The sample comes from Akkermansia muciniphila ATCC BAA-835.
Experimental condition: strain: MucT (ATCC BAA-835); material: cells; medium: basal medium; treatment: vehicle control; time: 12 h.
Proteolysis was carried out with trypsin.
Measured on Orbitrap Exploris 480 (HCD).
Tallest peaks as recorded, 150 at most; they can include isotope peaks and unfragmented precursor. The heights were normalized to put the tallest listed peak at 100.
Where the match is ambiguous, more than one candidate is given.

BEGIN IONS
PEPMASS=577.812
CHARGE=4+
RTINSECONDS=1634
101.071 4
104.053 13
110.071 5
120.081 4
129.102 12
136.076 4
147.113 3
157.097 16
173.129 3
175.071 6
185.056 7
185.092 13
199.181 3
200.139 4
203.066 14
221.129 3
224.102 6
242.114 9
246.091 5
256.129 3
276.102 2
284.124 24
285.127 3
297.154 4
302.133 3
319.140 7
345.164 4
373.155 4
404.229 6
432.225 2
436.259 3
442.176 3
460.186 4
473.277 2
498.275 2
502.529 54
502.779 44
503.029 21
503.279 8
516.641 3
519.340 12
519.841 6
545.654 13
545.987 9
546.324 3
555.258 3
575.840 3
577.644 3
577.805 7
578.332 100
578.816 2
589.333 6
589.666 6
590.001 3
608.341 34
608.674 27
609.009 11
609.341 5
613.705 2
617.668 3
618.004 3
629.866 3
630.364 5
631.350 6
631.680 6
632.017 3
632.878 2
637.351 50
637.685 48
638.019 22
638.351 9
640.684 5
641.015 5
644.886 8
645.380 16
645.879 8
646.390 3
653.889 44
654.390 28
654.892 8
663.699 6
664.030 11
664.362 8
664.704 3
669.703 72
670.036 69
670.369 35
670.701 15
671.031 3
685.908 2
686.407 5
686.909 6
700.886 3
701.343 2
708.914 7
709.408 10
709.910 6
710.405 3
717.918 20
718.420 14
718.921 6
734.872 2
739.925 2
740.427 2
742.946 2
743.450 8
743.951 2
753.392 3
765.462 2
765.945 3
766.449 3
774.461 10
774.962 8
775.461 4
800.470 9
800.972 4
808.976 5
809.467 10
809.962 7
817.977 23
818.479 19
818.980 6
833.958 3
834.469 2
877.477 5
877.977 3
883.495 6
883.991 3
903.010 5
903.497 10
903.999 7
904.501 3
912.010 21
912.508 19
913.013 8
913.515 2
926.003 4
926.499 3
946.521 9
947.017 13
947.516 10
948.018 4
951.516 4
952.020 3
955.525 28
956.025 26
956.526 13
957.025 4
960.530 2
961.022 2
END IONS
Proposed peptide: DSVPSGMSIQPGDRVQLLRPR
Reliability: confident, 99%
Close rivals: -
Peaks accounted for:
101.07  immonium Q
104.05  immonium M
157.10  int. PS-CO
175.07  a2
185.06  b2-H2O
185.09  int. PS
203.07  b2
224.10  int. PSG-H2O
242.11  int. PSG
276.10  int. SGM
284.12  b3-H2O
285.13  b3-H2O iso1
302.13  b3
373.16  int. PSGM
436.26  y11+++
460.19  int. PSGMS
502.53  y18++++
502.78  y18++++ iso1
503.03  y18++++ iso2
503.28  y18++++ iso3
516.64  y13+++
519.34  y8++
519.84  y8++ iso1
545.65  y14+++
545.99  y14+++ iso1
546.32  y14+++ iso2
589.33  y15+++
589.67  y15+++ iso1
590.00  y15+++ iso2
608.34  y16+++
608.67  y16+++ iso1
609.01  y16+++ iso2
609.34  y16+++ iso3
637.35  y17+++
637.69  y17+++ iso1
638.02  y17+++ iso2
638.35  y17+++ iso3
644.89  y11-H2O++
645.38  y11-NH3++
645.88  y11-NH3++ iso1
653.89  y11++
654.39  y11++ iso1
654.89  y11++ iso2
669.70  y18+++
670.04  y18+++ iso1
670.37  y18+++ iso2
670.70  y18+++ iso3
708.91  y12-H2O++
709.41  y12-NH3++
709.91  y12-NH3++ iso1
710.41  y12-NH3++ iso2
717.92  y12++
718.42  y12++ iso1
718.92  y12++ iso2
765.95  y13-NH3++
766.45  y13-NH3++ iso1
774.46  y13++
774.96  y13++ iso1
775.46  y13++ iso2
808.98  y14-H2O++
809.47  y14-NH3++
809.96  y14-NH3++ iso1
817.98  y14++
818.48  y14++ iso1
818.98  y14++ iso2
883.50  y15++
883.99  y15++ iso1
903.01  y16-H2O++
903.50  y16-NH3++
904.00  y16-NH3++ iso1
904.50  y16-NH3++ iso2
912.01  y16++
912.51  y16++ iso1
913.01  y16++ iso2
913.52  y16++ iso3
946.52  y17-H2O++
947.02  y17-NH3++
947.52  y17-NH3++ iso1
948.02  y17-NH3++ iso2
955.53  y17++
956.03  y17++ iso1
956.53  y17++ iso2
957.03  y17++ iso3